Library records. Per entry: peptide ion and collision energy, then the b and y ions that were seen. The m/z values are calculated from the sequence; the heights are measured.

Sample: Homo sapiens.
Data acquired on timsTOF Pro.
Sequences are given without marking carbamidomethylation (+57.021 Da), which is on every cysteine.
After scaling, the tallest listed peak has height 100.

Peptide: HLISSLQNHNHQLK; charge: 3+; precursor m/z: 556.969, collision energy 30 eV
251.150 [54%] b2
260.197 [15%] y2
320.182 [19%] y5²⁺
364.234 [40%] b3
388.255 [29%] y3
388.712 [11%] y6²⁺
445.733 [19%] y7²⁺
447.246 [11%] b8²⁺
451.266 [33%] b4
509.762 [31%] y8²⁺
515.775 [16%] b9²⁺
525.314 [53%] y4
538.298 [54%] b5
566.305 [24%] y9²⁺
572.797 [48%] b10²⁺
609.821 [46%] y10²⁺
639.357 [33%] y5
641.326 [24%] b11²⁺
651.382 [29%] b6
653.337 [100%] y11²⁺
705.355 [20%] b12²⁺
709.879 [97%] y12²⁺
761.897 [25%] b13²⁺
766.421 [36%] y13²⁺
776.416 [33%] y6
779.441 [17%] b7
890.459 [38%] y7
893.484 [22%] b8
1018.518 [14%] y8
1030.543 [22%] b9
1131.602 [16%] y9
1144.586 [22%] b10
1218.634 [6%] y10
1281.645 [5%] b11
1305.666 [7%] y11
1418.750 [11%] y12

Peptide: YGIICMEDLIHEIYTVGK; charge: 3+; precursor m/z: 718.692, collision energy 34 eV
204.134 [60%] y2
221.092 [54%] b2
303.203 [92%] y3
334.176 [50%] b3
404.250 [24%] y4
473.753 [42%] y8²⁺
530.295 [88%] y9²⁺
567.314 [45%] y5
586.837 [77%] y10²⁺
607.291 [39%] b5
644.351 [57%] y11²⁺
673.318 [58%] b11²⁺
680.398 [48%] y6
708.872 [47%] y12²⁺
737.839 [44%] b12²⁺
738.331 [46%] b6
774.392 [56%] y13²⁺
809.440 [63%] y7
854.408 [100%] y14²⁺
867.374 [9%] b7
910.950 [80%] y15²⁺
946.499 [35%] y8
967.492 [97%] y16²⁺
982.401 [11%] b8
996.002 [71%] y17²⁺
1059.583 [25%] y9
1172.667 [20%] y10

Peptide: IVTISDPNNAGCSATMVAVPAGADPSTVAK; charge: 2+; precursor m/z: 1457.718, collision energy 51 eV
317.218 [28%] y3
418.266 [22%] y4
427.292 [38%] b4
602.351 [52%] y6
629.350 [26%] b6
717.378 [44%] y7
788.415 [16%] y8
845.436 [49%] y9
1013.526 [100%] y11
1025.526 [33%] b10
1112.595 [19%] y12
1183.632 [38%] y13
1282.700 [20%] y14

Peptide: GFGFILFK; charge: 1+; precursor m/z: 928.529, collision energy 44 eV
262.119 [40%] b3
294.181 [69%] y2
407.265 [100%] y3
409.187 [51%] b4
520.349 [64%] y4
522.271 [87%] b5
635.355 [66%] b6
667.418 [31%] y5
724.439 [31%] y6
782.424 [66%] b7

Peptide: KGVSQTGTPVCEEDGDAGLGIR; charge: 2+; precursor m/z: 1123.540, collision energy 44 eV
586.367 [41%] y6
601.330 [53%] b6
658.352 [36%] b7
701.394 [91%] y7
758.416 [67%] y8
759.400 [100%] b8
856.452 [14%] b9

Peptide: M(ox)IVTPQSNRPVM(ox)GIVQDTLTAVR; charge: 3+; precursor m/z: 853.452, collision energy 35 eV
261.127 [38%] b2
360.195 [26%] b3
446.272 [52%] y4
461.243 [42%] b4
660.404 [54%] y6
758.414 [100%] y14²⁺
773.386 [16%] b7
828.434 [39%] b15²⁺
903.489 [26%] y8
1002.558 [41%] y9
1043.530 [21%] b9
1049.557 [22%] y19²⁺
1100.081 [73%] y20²⁺
1149.615 [21%] y21²⁺

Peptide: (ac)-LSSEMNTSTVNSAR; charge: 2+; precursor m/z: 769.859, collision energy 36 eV
333.188 [96%] y3
447.231 [100%] y4
546.299 [34%] y5
590.249 [62%] b5
647.347 [22%] y6
704.292 [84%] b6
734.379 [59%] y7
805.340 [14%] b7
835.427 [70%] y8
949.470 [35%] y9

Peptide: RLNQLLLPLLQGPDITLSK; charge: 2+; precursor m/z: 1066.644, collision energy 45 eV
234.145 [42%] y2
347.229 [23%] y3
448.277 [53%] y4
561.361 [39%] y5
625.378 [29%] b5
738.462 [16%] b6
773.440 [33%] y7
830.462 [26%] y8
851.546 [100%] b7
948.599 [7%] b8
1071.604 [29%] y10
1174.767 [29%] b10
1281.741 [35%] y12
1302.826 [18%] b11
1359.847 [15%] b12
1685.011 [14%] b15

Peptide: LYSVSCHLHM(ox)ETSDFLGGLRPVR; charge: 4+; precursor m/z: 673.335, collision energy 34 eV
277.155 [48%] b2
364.187 [39%] b3
371.240 [42%] y3
377.738 [44%] y7²⁺
507.814 [56%] y9²⁺
565.327 [81%] y10²⁺
608.844 [42%] y11²⁺
622.781 [28%] b10²⁺
659.367 [100%] y12²⁺
687.302 [57%] b11²⁺
723.889 [73%] y13²⁺
737.826 [41%] b12²⁺
754.468 [18%] y7
797.406 [55%] y14²⁺
847.377 [9%] b7
865.936 [43%] y15²⁺
912.390 [35%] b15²⁺
922.478 [33%] y16²⁺
991.007 [7%] y17²⁺
1014.621 [38%] y9
1071.023 [46%] y18²⁺
1097.520 [19%] b9
1114.539 [24%] y19²⁺
1164.073 [27%] y20²⁺